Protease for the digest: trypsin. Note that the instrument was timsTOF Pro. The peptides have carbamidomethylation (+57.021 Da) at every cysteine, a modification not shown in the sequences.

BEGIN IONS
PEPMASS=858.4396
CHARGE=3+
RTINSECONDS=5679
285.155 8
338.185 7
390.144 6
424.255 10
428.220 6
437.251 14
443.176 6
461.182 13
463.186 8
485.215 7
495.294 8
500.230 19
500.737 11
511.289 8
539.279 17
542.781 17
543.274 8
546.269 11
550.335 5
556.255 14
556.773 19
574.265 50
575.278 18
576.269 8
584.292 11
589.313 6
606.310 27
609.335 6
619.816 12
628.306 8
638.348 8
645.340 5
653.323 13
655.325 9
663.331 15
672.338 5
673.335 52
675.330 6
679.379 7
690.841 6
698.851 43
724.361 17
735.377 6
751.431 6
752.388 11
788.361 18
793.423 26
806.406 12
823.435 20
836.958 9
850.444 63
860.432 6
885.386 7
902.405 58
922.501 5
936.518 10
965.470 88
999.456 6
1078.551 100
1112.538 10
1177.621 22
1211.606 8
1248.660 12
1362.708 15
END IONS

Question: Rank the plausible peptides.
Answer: {"ASACALVDNPIVNAVIDGNEIVYR": "99%"}

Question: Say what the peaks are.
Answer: 285.155: VNA internal, 338.185: y2+, 390.144: b4+, 424.255: NPIV internal, 437.251: y3+, 443.176: b5-H2O+, 461.182: b5+, 495.294: PIVNA internal, 546.269: a6+, 550.335: y4+, 556.255: b6-H2O+, 574.265: b6+, 589.313: y10++, 645.340: a7+, 655.325: b7-H2O+, 673.335: b7+, 679.379: y5+, 788.361: b8+, 793.423: y6+, 850.444: y7+, 885.386: b9-NH3+, 902.405: b9+, 965.470: y8+, 999.456: b10+, 1078.551: y9+, 1112.538: b11+, 1177.621: y10+, 1211.606: b12+, 1248.660: y11+, 1362.708: y12+

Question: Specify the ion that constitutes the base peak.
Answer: Assignment for m/z 1078.551: y9+, i.e. the last 9 residues (IDGNEIVYR), charge 1+.

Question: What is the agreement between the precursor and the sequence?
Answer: Theoretical m/z 858.4391; mass error +0.6 ppm.

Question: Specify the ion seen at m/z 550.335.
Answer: The ion y4+ gives the peak at m/z 550.335; it corresponds to the last 4 residues (IVYR), charge 1+.